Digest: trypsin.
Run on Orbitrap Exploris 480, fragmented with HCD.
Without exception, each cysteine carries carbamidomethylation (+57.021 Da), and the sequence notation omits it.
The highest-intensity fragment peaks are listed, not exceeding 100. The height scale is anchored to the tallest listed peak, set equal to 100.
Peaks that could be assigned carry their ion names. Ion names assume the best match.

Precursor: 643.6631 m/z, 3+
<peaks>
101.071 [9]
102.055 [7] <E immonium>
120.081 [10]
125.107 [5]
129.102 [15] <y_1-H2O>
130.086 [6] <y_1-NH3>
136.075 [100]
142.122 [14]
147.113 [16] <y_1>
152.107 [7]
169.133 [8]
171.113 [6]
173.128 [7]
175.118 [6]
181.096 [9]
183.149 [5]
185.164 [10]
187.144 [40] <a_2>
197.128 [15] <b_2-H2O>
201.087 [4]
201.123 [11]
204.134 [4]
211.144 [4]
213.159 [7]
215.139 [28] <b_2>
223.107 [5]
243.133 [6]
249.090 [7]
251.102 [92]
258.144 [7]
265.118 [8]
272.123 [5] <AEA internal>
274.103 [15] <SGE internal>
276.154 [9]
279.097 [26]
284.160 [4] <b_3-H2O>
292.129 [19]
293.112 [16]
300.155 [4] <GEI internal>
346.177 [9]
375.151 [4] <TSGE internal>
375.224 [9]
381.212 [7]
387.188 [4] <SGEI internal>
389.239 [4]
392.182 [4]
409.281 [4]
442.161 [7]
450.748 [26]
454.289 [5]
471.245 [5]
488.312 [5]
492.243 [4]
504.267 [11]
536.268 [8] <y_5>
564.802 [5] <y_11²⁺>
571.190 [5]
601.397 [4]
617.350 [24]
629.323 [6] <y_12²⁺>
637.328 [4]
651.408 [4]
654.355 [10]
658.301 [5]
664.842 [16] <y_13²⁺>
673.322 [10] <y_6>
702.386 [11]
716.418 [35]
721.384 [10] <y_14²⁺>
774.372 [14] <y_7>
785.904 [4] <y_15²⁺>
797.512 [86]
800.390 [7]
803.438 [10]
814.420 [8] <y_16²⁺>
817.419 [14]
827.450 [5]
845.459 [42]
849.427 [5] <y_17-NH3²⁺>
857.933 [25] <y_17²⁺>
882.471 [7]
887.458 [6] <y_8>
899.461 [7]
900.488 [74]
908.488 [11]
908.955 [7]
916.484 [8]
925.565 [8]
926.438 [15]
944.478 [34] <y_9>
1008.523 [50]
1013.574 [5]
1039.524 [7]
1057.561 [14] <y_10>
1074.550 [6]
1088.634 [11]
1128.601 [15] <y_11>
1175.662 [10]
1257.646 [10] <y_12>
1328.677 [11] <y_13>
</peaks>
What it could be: {"LTSGEIAEALGLTHSNTSK": "very likely"}
Modifications: none | Chemical formula: C81H137N23O31 | Theoretical neutral mass: 1927.9851 Da | Error: -9.1 ppm | Backbone bonds with an ion: 14 of 18 | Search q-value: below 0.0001 | Precursor neutral mass: 1927.967 Da | Stretches of unproven order: L1-T2, S15-S18
Looks chimeric with: DYYEVLEVEK (2+, m/z 643.81): 276.154 (y_2); 279.097 (b_2); 375.224 (y_3); 442.161 (b_3); 504.267 (y_4); 617.350 (y_5); 716.418 (y_6); 845.459 (y_7); 1008.523 (y_8)